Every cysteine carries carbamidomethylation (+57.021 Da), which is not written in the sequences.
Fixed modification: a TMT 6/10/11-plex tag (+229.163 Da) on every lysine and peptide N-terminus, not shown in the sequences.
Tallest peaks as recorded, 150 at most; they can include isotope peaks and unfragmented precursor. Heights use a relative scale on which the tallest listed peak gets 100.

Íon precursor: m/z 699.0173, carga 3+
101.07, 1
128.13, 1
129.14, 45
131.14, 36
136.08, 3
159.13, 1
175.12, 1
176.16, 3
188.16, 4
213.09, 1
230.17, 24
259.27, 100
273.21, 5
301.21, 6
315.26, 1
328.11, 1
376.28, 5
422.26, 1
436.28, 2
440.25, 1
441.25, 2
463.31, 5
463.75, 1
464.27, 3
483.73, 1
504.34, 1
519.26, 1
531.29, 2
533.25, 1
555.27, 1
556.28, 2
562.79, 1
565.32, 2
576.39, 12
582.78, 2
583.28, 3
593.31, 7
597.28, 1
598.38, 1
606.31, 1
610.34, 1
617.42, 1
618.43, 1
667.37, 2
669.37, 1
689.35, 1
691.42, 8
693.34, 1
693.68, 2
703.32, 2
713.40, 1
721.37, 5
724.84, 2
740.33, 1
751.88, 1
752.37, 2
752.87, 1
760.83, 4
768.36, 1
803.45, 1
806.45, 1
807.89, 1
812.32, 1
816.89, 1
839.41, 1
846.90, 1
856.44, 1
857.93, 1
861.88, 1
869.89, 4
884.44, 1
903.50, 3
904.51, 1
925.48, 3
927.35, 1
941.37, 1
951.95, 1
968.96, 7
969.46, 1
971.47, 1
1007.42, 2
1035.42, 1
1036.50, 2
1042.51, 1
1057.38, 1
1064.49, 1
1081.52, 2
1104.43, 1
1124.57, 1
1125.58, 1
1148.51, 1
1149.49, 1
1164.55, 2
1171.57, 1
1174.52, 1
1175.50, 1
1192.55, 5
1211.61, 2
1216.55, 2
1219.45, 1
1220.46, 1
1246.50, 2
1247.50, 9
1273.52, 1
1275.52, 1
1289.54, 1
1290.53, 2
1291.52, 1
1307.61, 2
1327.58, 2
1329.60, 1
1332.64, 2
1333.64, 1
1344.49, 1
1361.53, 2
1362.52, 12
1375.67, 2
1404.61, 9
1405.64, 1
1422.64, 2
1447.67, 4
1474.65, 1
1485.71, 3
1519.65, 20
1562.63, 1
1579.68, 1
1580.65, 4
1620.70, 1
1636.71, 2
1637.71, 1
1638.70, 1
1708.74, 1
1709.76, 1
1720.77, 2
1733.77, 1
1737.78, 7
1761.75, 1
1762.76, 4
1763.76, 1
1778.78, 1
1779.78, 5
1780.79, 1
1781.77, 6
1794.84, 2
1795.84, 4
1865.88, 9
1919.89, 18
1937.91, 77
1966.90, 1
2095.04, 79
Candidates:
- AYEQYSAQPDDLSK and a sodium ion in place of a proton (+21.982 Da), position not fixed by the fragments (confidence 0.90)
Protein match: NAD-dependent malic enzyme 3 (malS, O34389); Residues: 61-74; Protein's organism: Bacillus subtilis
What each peak is: 2095.04 precursor, 129.14 reporter, 131.14 reporter, 230.17 whole tag, 1519.65 b11, 576.39 y3, 691.42 y4, 593.31 b3, 301.21 b1, 376.28 y1, 721.37 b4, 463.31 y2, 273.21 a1, 1795.84 y13+i, 925.48 y6, 1485.71 y11-NH3, 136.08 imm(Y), 464.27 b2, 1211.61 y9, 693.68 precursor-NH3^3+i, 1794.84 y13, 565.32 a3, 436.28 a2, 1042.51 b7, 1124.57 y8, 693.34 precursor-NH3^3, 856.44 a5, 884.44 b5, 101.07 imm(Q), 971.47 b6, 128.13 reporter, 562.79 y8^2, 606.31 y9^2, 1125.58 y8+i

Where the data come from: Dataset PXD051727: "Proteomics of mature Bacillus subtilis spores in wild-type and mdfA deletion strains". Biological source: Bacillus subtilis PY79. Recorded for this sample: strain: PY79; material: mature spores; extract: high pH reversed-phase peptide fraction; fraction: 2. The proteins underwent trypsin digestion. Instrument = Orbitrap Fusion.